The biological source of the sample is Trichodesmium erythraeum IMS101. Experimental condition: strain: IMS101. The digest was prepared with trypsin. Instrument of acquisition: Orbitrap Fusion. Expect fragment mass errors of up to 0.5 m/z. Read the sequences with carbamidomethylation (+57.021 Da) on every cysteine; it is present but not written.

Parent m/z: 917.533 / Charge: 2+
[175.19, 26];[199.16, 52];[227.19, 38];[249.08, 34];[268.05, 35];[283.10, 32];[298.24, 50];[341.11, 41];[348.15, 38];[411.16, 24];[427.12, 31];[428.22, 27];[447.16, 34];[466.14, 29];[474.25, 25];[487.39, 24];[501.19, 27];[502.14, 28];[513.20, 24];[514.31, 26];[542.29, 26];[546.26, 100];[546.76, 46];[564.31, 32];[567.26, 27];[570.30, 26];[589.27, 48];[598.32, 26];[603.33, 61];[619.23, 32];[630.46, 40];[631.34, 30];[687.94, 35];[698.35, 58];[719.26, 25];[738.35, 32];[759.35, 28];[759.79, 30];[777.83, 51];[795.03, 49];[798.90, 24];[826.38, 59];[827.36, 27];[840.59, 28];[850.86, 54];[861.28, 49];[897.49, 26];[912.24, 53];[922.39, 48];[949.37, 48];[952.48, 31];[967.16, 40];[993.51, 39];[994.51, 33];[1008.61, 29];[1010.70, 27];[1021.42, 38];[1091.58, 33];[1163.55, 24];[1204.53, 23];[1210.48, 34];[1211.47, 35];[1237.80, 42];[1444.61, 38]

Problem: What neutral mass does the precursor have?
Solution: Mass (neutral) 1833.051 Da, computed as (m/z − 1.00728) × 2.

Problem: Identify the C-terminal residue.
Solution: Residue: lysine (K).

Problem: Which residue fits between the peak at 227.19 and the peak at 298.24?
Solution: The separation is 71.05, consistent with alanine (A) at residue mass 71.04.

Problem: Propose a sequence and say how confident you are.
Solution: LIAYHEVGHAIVGTLLK (secure, 99%)

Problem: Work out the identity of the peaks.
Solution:
- 826.38: b7
- 199.16: a2
- 298.24: b3
- 861.28: y16++
- 630.46: y6
- 227.19: b2
- 1091.58: b10
- 619.23: y12++
- 1008.61: y10
- 827.36: b7 M+1
- 514.31: y5-NH3
- 598.32: b5
- 570.30: a5
- 474.25: y4
- 1204.53: b11

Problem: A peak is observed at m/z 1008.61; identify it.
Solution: m/z 1008.61 is labelled y10, which refers to the last 10 residues (GHAIVGTLLK), charge 1+.

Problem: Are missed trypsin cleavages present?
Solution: Zero.